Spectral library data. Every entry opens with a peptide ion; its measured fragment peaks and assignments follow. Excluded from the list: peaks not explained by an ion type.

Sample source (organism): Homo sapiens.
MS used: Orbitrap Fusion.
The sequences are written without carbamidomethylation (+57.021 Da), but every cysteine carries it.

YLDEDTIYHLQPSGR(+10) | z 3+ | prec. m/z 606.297
[
136.076;100.0% [Imm-Y]
185.128;10.0% [y1]
217.084;11.9% [internal-DT]
249.161;52.7% [a2]
402.724;12.0% [y7^2+]
426.238;34.5% [y4]
461.153;7.1% [internal-DEDT]
484.253;7.9% [y8^2+]
554.296;12.8% [y5]
591.328;14.3% [y10^2+]
648.838;7.6% [y11^2+]
667.383;21.0% [y6]
770.870;14.3% [y13^2+]
804.442;36.1% [y7]
805.435;8.3% [y7 isotope]
967.511;33.8% [y8]
1080.602;7.1% [y9]
]
Estimated confidence: high, 99%

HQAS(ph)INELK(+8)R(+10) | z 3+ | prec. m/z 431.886
[
185.127;100.0% [y1]
249.099;34.7% [b2-17]
266.125;72.4% [b2]
273.180;13.9% [y4-18^2+]
319.152;19.7% [b3-18]
321.238;60.1% [y2]
399.232;31.5% [precursor-98^3+]
406.184;41.2% [b4-98]
434.323;50.2% [y3]
519.273;36.9% [b5-98]
545.353;29.5% [y4-18]
563.365;56.2% [y4]
660.381;32.4% [y5-17]
677.409;59.9% [y5]
]
Estimated confidence: high, 99%

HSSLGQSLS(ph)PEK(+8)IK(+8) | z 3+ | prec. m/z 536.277
[
137.116;100.0% [y1-18]
155.127;54.6% [y1]
186.087;20.7% [internal-GQ]
199.111;15.1% [internal-PE-28]
225.099;62.8% [b2]
227.103;18.4% [internal-PE]
241.622;13.9% [b5^2+]
268.212;29.3% [y2]
294.120;14.8% [b3-18]
312.132;20.6% [b3]
315.713;23.7% [y5^2+]
340.163;15.9% [b7-18^2+]
350.223;41.0% [y6-98^2+]
363.213;23.1% [internal-PEK(+8)]
404.322;29.3% [y3]
407.205;22.7% [b4-18]
425.216;48.5% [b4]
450.282;20.6% [y8-98^2+]
464.227;25.2% [b5-18]
476.298;22.8% [internal-PEK(+8)I]
482.238;69.4% [b5]
503.620;55.0% [precursor-98^3+]
530.279;17.0% [precursor-18^3+]
533.367;14.1% [y4]
592.285;24.6% [b6-18]
610.298;68.5% [b6]
630.419;82.1% [y5]
679.319;43.7% [b7-18]
686.397;16.2% [y13-98^2+]
697.329;52.0% [b7]
699.441;57.6% [y6-98]
797.416;13.7% [y6]
812.524;41.3% [y7-98]
879.438;16.2% [b9-98]
899.557;60.9% [y8-98]
]
Estimated confidence: high, 99%

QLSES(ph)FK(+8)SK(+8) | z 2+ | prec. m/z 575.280
[
137.116;64.6% [y1-18]
155.127;23.2% [y1]
214.155;53.8% [a2]
224.142;25.1% [b2-18]
225.123;11.3% [b2-17]
297.683;8.5% [y5-98^2+]
311.171;7.2% [b3-18]
312.155;9.8% [b3-17]
378.268;12.5% [y3]
405.720;43.2% [b7-98^2+]
440.222;13.8% [b4-18]
525.336;18.6% [y4]
526.287;8.7% [precursor-98^2+]
566.274;15.2% [precursor-18^2+]
594.358;22.1% [y5-98]
674.321;11.6% [b6-98]
692.337;6.6% [y5]
723.399;24.2% [y6-98]
810.430;100.0% [b7-98]
908.409;15.3% [b7]
923.508;10.9% [y8-98]
]
Estimated confidence: high, 99%